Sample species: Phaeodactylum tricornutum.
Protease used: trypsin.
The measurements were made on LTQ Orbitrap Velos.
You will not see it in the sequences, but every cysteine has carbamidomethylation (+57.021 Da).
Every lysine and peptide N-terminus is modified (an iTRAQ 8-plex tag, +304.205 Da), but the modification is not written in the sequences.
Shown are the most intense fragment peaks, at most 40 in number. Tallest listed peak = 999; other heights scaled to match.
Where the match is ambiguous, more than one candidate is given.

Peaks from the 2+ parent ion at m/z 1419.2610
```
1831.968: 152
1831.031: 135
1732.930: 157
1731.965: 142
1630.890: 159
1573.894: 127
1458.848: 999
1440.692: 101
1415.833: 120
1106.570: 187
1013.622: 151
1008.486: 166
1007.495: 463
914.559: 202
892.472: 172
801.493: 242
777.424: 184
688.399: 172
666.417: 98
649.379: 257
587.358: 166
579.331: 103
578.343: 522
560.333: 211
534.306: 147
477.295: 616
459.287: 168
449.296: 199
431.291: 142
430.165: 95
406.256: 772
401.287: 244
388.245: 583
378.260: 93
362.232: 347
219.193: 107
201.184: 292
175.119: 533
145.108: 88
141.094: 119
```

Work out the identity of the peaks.
175.119 is y1 +R, 401.287 is y3 +LL, 587.358 is y5 +GE, 688.399 is y6 +T, 801.493 is y7 +L, 914.559 is y8 +L, 1013.622 is y9 +V, 1458.848 is y14, 1573.894 is y15 +D, 1630.890 is y16 +G, 1731.965 is y17 +T, 1831.031 is y18 +V, 406.256 is b1 +T, 477.295 is b2 +A, 578.343 is b3 +T, 649.379 is b4 +A, 892.472 is b6 +QD, 1007.495 is b7 +D, 1106.570 is b8 +V, 459.287 is b2-H2O, 560.333 is b3-H2O, 378.260 is a1, 449.296 is a2

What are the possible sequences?
#1 TATAQDDVTGDGTTSVVLLTGELLR	99%

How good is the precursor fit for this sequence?
Using the theoretical m/z of 1419.2559, one obtains an error of +3.6 ppm.